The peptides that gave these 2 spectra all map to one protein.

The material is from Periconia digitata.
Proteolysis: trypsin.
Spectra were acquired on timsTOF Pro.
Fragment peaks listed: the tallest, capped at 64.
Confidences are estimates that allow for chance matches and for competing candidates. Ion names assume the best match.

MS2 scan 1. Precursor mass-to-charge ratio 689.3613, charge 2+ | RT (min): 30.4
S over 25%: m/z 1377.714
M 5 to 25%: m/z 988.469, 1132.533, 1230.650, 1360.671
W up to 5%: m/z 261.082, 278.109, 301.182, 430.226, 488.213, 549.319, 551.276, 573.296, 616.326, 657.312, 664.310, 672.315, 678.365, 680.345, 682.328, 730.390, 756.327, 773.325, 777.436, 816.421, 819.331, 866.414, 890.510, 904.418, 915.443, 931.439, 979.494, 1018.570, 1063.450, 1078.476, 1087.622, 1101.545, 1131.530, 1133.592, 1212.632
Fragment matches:
488.213: b5
549.319: y5
678.365: y6
680.345: precursor-H2O++
777.436: y7
890.510: y8
1018.570: y10
1133.592: y11
1212.632: y12-H2O
1230.650: y12
1377.714: precursor
Proposed sequence: FPDGALVESTITK
Confidence: confident, 99%
Competing matches: none in contention

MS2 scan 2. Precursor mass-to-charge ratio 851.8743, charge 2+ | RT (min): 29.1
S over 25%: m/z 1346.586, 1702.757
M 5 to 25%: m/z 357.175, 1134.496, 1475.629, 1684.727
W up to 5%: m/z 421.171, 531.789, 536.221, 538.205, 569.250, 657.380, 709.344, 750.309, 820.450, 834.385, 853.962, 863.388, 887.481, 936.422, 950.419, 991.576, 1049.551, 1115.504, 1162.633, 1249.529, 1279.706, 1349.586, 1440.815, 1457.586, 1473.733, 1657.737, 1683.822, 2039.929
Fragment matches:
357.175: b3
536.221: y4
569.250: b5
750.309: y6
863.388: y7
936.422: b9-NH3
950.419: y8
1134.496: y10
1249.529: y11
1346.586: y12
1457.586: y13-H2O
1475.629: y13
1702.757: precursor
Proposed sequence: LNEPDPSSLDVDMDR
Confidence: confident, 99%
Competing matches: none in contention

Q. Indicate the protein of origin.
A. UBX domain-containing protein (PDIGIT_LOCUS14649, A0A9W4XZ62).

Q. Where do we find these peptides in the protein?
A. LNEPDPSSLDVDMDR (240-254), FPDGALVESTITK (379-391).

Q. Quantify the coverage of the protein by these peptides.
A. They account for 28 of the protein's 536 residues (5%).